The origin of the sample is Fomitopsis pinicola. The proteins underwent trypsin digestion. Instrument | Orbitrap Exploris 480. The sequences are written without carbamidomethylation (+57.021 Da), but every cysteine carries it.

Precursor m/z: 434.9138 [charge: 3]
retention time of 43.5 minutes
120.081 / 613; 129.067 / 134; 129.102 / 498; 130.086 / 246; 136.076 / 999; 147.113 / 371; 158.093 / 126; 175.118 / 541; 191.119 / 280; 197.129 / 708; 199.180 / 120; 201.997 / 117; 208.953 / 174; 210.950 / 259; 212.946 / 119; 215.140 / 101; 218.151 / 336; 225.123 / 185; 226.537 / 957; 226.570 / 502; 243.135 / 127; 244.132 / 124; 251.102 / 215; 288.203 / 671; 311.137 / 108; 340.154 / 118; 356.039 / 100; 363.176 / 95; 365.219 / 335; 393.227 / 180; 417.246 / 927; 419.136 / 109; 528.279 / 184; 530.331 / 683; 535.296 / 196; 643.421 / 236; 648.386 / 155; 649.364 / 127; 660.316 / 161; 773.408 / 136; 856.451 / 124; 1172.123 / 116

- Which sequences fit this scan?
  LKDSSELLEIR
Probability: 0.98

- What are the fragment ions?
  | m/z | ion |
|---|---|
| 175.118 | y1 |
| 288.203 | y2 |
| 417.246 | y3 |
| 530.331 | y4 |
| 643.421 | y5 |
| 660.316 | b6 |
| 773.408 | b7 |
| 158.093 | y1-NH3 |